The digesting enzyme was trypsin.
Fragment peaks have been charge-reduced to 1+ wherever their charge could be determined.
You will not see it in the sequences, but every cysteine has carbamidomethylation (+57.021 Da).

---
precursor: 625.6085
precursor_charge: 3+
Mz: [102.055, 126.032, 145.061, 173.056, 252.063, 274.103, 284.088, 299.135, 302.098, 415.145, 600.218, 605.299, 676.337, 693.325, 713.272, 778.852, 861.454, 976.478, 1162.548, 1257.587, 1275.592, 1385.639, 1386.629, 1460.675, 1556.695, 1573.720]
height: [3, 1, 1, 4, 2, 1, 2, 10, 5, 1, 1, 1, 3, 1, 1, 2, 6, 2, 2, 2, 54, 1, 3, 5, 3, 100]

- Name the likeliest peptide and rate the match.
  1) DGEP(+15.99)GQP(+15.99)GEDGKAGQTGSR [0.90]

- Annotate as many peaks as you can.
  102.055 (imm E), 145.061 (a2), 173.056 (b2), 274.103 (a3), 284.088 (b3-H2O), 299.135 (P(+15.99)GQ internal), 302.098 (b3), 415.145 (b4), 605.299 (y6), 676.337 (y7), 693.325 (y14-H2O²⁺), 713.272 (b7), 861.454 (y9), 976.478 (y10), 1162.548 (y12), 1257.587 (y13-H2O), 1275.592 (y13), 1385.639 (y14-H2O), 1386.629 (y14-NH3), 1460.675 (y15), 1573.720 (y16)

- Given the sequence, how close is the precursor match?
  The theoretical m/z is 625.6086, which gives an error of -0.1 ppm.